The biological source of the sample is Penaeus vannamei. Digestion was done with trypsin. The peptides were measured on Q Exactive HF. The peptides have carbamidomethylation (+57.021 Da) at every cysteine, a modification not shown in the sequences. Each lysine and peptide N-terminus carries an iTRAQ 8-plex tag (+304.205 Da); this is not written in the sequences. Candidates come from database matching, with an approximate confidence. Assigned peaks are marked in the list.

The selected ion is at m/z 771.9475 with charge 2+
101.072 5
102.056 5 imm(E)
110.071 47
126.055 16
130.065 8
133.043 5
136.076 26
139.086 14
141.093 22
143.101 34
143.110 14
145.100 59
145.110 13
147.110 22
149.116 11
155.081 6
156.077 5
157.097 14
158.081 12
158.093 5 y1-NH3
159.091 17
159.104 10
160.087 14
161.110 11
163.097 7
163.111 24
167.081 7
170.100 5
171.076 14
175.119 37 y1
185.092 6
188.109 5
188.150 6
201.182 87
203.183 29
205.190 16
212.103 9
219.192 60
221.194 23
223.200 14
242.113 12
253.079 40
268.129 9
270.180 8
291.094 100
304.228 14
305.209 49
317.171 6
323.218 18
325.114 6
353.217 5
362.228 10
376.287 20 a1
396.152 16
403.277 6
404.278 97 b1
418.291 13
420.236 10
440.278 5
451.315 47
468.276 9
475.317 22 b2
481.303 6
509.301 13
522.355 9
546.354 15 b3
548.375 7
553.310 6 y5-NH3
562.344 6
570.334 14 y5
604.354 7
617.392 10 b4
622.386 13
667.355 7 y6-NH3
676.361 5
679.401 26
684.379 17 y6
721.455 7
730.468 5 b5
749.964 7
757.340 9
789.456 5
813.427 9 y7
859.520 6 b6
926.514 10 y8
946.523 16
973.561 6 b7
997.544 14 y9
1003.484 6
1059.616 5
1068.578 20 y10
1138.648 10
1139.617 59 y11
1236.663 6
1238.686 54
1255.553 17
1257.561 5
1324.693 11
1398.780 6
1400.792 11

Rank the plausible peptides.
VAAALENPNLAR [99%]

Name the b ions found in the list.
b1, b2, b3, b4, b5, b6 and b7.

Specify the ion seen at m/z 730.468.
At m/z 730.468 the ion is b5, which denotes the first 5 residues (VAAAL), charge 1+.

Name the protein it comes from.
Putative MIP18 family protein FAM96A-like isoform X1 (C7M84_024409, A0A423U163), residues 97 to 108.

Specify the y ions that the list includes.
y1, y5, y6, y7, y8, y9, y10 and y11.